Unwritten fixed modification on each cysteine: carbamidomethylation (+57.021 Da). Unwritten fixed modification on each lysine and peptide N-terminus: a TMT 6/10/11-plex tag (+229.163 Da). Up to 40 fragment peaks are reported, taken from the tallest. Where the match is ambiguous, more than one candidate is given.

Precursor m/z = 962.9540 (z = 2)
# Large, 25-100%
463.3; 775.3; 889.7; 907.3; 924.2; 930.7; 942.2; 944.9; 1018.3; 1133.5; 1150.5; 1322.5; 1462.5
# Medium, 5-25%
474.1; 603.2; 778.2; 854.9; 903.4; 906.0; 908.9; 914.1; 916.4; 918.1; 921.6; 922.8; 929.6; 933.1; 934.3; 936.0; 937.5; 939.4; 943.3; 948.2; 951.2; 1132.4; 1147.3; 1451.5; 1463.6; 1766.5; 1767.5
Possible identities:
#1 DEEGDQDESLDSK (confidence 99%)
Elemental formula: C72[13C]8H127N17[15N]2O35 | Theoretical neutral mass: 1923.8951 Da | Share of listed intensity explained: 55% | Bonds covered: 7 of 12 | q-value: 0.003 | Cleavage: one end was not made by the enzyme
Fragment ions: 463.3 (y(2)), 474.1 (b(2)), 603.2 (b(3)), 775.3 (b(5)), 903.4 (b(6)), 907.3 (y(6)), 1018.3 (b(7)), 1132.4 (y(8)-H2O), 1133.5 (y(8)-NH3), 1147.3 (b(8)), 1150.5 (y(8)), 1322.5 (y(10)), 1451.5 (y(11)), 1462.5 (b(11)), 1463.6 (b(11) isotope)

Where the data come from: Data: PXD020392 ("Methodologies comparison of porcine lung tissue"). The sample under study is from Sus scrofa domesticus. The digest was prepared with trypsin. Fragment spectra were generated by CID and measured on Orbitrap Fusion Lumos. The fragment scans are low resolution (about ±0.5 m/z).